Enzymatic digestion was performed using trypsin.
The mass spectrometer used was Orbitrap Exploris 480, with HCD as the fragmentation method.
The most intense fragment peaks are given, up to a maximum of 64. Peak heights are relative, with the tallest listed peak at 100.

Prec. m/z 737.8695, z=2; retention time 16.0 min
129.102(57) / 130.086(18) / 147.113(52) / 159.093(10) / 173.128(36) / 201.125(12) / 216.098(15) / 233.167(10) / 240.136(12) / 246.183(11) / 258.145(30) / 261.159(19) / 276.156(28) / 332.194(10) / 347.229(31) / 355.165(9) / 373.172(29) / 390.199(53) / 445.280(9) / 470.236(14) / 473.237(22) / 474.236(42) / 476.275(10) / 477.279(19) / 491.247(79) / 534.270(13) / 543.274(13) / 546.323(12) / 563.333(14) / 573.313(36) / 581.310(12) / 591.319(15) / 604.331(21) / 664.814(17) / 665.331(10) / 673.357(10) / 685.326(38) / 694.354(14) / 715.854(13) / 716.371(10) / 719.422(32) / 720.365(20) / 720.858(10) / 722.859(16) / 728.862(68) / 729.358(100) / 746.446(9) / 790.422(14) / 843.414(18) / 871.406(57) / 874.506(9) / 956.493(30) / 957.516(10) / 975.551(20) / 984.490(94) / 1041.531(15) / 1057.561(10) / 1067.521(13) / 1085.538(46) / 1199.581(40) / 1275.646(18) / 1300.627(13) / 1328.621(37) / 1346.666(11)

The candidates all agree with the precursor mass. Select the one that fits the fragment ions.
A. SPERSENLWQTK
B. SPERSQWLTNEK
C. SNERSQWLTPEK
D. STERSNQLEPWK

It is B, SPERSQWLTNEK.

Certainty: 0.99
Interpreted peaks: [(147.11, "y1"), (276.16, "y2"), (390.20, "y3"), (491.25, "y4"), (604.33, "y5"), (581.31, "y9^2"), (694.35, "y11^2"), (470.24, "b4"), (685.33, "b6"), (871.41, "b7"), (984.49, "b8"), (1085.54, "b9"), (543.27, "b9^2"), (1199.58, "b10"), (1328.62, "b11"), (664.81, "b11^2"), (129.10, "y1-H2O"), (130.09, "y1-NH3"), (258.15, "y2-H2O"), (373.17, "y3-NH3"), (473.24, "y4-H2O"), (1067.52, "b9-H2O"), (534.27, "b9-H2O^2"), (843.41, "a7"), (956.49, "a8"), (1300.63, "a11"), (728.86, "prec-H2O^2"), (729.36, "prec-NH3^2"), (216.10, "int. SQ"), (159.09, "imm W")]
Looks chimeric with: TVDNATQTVTIANK/2 at m/z 738.39, with b2 201.13, y3 332.19, y4 445.28, y5 546.32, y7 746.45, y9 975.55, y12 1275.65